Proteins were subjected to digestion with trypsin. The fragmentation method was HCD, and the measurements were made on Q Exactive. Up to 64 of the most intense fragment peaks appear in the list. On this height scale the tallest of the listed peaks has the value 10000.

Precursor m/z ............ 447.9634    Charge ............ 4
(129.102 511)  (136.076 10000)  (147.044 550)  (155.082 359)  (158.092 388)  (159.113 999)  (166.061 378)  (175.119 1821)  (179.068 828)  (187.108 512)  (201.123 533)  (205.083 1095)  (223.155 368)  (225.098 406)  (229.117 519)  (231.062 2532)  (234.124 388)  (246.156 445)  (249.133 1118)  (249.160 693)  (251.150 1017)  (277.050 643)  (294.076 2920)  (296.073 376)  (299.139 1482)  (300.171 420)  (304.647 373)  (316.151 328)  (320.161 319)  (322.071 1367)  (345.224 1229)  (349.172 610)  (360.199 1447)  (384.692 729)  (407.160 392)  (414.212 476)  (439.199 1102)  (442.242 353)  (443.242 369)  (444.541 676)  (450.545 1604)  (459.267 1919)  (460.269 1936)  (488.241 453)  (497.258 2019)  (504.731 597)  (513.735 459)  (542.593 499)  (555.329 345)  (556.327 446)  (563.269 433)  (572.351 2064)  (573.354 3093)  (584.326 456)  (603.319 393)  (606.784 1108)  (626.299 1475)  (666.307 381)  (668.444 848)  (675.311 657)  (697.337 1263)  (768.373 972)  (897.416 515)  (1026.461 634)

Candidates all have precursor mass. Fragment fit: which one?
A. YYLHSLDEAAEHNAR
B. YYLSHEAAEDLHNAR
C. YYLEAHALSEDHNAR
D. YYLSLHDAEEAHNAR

Answer: A

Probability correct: 0.99
Ions assigned:
immonium Y: 136.076
y1-NH3: 158.092
y1: 175.119
int SL: 201.123
int LH-CO: 223.155
int HS: 225.098
int LD: 229.117
y2: 246.156
y4++: 249.133
int LH: 251.150
a2: 299.139
y5-H2O++: 304.647
int SLD: 316.151
y6++: 349.172
y3: 360.199
y7++: 384.692
int YLH: 414.212
y12+++: 450.545
y13+++: 488.241
y4: 497.258
y14+++: 542.593
y10++: 563.269
y11++: 606.784
y5: 626.299
y12-H2O++: 666.307
y12++: 675.311
y6: 697.337
y7: 768.373
y8: 897.416